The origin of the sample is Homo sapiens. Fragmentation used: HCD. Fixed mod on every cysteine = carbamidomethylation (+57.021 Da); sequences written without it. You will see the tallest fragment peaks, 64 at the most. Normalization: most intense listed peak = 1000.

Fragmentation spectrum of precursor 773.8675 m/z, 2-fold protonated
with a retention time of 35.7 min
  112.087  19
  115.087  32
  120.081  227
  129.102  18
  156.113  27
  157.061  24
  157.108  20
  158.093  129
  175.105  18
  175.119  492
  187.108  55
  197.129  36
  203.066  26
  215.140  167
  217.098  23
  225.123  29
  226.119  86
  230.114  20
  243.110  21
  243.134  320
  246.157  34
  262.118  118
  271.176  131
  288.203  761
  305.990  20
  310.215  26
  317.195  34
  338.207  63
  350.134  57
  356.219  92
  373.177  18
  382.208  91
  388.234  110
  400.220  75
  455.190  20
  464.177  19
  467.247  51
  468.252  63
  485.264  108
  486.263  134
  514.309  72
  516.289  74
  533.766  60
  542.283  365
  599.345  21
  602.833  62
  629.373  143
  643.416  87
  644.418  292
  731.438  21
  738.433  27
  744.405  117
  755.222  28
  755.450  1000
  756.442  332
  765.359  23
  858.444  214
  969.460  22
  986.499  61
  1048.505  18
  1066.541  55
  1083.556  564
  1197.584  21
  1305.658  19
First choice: SDFNPQNDLQAAAR 99%
Mods: none
Elemental formula: C64H99N21O24
Theoretical neutral mass: 1545.7172 Da
From protein: Chromodomain-helicase-DNA-binding protein 1-like (CHD1L, Q86WJ1)
Residues: 441-454
Taxon: Homo sapiens
Observed mass: 1545.720 Da
Order not shown by the fragments: S1-D2
Peak identities:
  112.087  19 (imm(R-NH3))
  115.087  32 (?)
  120.081  227 (imm(F))
  129.102  18 (?)
  156.113  27 (?)
  157.061  24 (?)
  157.108  20 (y1-H2O+)
  158.093  129 (y1-NH3+)
  175.105  18 (?)
  175.119  492 (y1+)
  187.108  55 (?)
  197.129  36 (?)
  203.066  26 (b2+)
  215.140  167 (?)
  217.098  23 (?)
  225.123  29 (?)
  226.119  86 (?)
  230.114  20 (?)
  243.110  21 (?)
  243.134  320 (?)
  246.157  34 (y2+)
  262.118  118 (?)
  271.176  131 (?)
  288.203  761 (?)
  305.990  20 (?)
  310.215  26 (?)
  317.195  34 (y3+)
  338.207  63 (?)
  350.134  57 (b3+)
  356.219  92 (?)
  373.177  18 (?)
  382.208  91 (?)
  388.234  110 (y4+)
  400.220  75 (?)
  455.190  20 (internal PQND)
  464.177  19 (b4+)
  467.247  51 (?)
  468.252  63 (?)
  485.264  108 (?)
  486.263  134 (?)
  514.309  72 (?)
  516.289  74 (y5+)
  533.766  60 (y10-NH3++)
  542.283  365 (y10++)
  599.345  21 (?)
  602.833  62 (?)
  629.373  143 (y6+)
  643.416  87 (?)
  644.418  292 (?)
  731.438  21 (?)
  738.433  27 (?)
  744.405  117 (y7+)
  755.222  28 (?)
  755.450  1000 (?)
  756.442  332 (?)
  765.359  23 (precursor-NH3++)
  858.444  214 (y8+)
  969.460  22 (y9-NH3+)
  986.499  61 (y9+)
  1048.505  18 (?)
  1066.541  55 (y10-NH3+)
  1083.556  564 (y10+)
  1197.584  21 (y11+)
  1305.658  19 (?)